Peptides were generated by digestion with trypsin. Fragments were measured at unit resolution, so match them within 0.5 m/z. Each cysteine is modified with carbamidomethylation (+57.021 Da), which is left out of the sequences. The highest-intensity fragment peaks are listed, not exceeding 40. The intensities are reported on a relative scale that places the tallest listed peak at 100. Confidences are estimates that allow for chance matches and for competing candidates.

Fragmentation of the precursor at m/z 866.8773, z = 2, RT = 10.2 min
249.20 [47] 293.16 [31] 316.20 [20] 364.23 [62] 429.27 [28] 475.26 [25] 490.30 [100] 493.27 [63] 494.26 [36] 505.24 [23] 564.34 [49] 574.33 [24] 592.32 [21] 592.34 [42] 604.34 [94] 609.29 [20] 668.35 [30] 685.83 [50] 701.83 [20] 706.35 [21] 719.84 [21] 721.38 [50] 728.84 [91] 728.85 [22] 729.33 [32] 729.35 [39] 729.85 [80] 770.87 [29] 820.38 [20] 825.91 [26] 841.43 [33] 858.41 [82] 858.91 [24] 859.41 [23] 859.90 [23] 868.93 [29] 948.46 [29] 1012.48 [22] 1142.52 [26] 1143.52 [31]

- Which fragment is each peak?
  y4 = 490.30 | y5 = 604.34 | y8 = 1012.48 | y12^2+ = 728.84 | b3 = 364.23 | b4 = 493.27 | b5 = 592.34 | b6 = 721.38 | y12-H2O^2+ = 719.84 | b4-H2O = 475.26 | b5-H2O = 574.33 | a2 = 249.20 | a5 = 564.34

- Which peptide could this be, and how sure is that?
  LYSEVEM(+15.99)NM(+15.99)NSVER
Match probability: 99%

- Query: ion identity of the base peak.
  m/z 490.30 corresponds to y4, i.e. the last 4 residues (SVER), charge 1+.

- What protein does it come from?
  ATP-dependent bile acid permease (YBT1, P32386), residues 1339 to 1352.